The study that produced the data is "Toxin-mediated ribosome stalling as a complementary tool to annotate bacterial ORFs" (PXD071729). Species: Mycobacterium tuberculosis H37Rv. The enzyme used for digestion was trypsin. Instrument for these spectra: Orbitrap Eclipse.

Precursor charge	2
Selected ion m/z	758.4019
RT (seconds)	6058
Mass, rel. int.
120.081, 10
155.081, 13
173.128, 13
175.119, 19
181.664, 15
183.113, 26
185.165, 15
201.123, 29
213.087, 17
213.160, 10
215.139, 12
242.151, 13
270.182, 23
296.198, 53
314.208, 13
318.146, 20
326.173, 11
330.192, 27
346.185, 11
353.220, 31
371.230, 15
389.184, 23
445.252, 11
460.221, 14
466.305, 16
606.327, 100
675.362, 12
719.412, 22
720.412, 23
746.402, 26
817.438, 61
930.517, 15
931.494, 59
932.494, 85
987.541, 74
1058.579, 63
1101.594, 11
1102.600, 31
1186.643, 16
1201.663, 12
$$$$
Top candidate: ESLQAGIAAMVVGNR (firm, 99%)
Formula: C63H110N20O21S
Calculated monoisotopic mass: 1514.7875 Da
Precursor mass error: +1.1 ppm
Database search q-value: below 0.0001
Neutral mass: 1514.789 Da
Order taken from the database: E1-L3, M10-V11, G13-N14
Marked peaks: y1 at 175.119, y3 at 346.185, y4 at 445.252, y6 at 675.362, y7 at 746.402, y8 at 817.438, y9 at 930.517, y10 at 987.541, y11 at 1058.579, y12 at 1186.643, int AGI at 242.151
Likely interfering peptide: VTIVGLPDIPGYAAK (2+), giving b2 at 201.123, b3 at 314.208, y6 at 606.327, y7 at 719.412, y9 at 931.494, y11 at 1101.594